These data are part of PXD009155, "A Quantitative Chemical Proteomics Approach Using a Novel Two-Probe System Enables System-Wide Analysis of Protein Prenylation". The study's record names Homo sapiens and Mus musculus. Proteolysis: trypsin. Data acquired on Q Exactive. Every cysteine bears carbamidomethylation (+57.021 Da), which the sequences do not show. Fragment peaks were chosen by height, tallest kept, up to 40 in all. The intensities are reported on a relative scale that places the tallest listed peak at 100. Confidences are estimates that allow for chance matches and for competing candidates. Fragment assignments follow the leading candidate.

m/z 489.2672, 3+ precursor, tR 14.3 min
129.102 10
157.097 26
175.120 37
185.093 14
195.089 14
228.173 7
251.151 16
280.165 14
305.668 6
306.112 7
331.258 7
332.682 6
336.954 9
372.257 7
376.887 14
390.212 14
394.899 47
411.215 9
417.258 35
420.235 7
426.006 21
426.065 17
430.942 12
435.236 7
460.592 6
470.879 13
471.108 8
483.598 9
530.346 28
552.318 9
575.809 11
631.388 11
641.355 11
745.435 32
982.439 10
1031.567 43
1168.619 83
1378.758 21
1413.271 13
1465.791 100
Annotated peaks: 157.097 (a2) | 175.120 (y1) | 185.093 (b2) | 195.089 (HG internal) | 251.151 (LH internal) | 280.165 (b3-H2O) | 390.212 (y10³⁺) | 417.258 (y3) | 435.236 (b4) | 483.598 (parent-NH3³⁺) | 530.346 (y4) | 575.809 (y10-H2O²⁺) | 631.388 (y5) | 641.355 (y11²⁺) | 745.435 (y6) | 1031.567 (y9) | 1168.619 (y10) | 1378.758 (y12) | 1465.791 (parent)
Sequence: SPLHGTQNTINKR
Estimated probability: 99%
Modifications: none
Elemental formula: C61H104N22O20
Monoisotopic mass: 1464.7797 Da
Precursor mass error: +0.0 ppm
Share of listed intensity explained: 68%
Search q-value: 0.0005
Taxon: Gallus gallus
Precursor neutral mass: 1464.780 Da
Specificity: one end was not made by the enzyme
Order not fixed by the main ion series: G5-Q7, N11-K12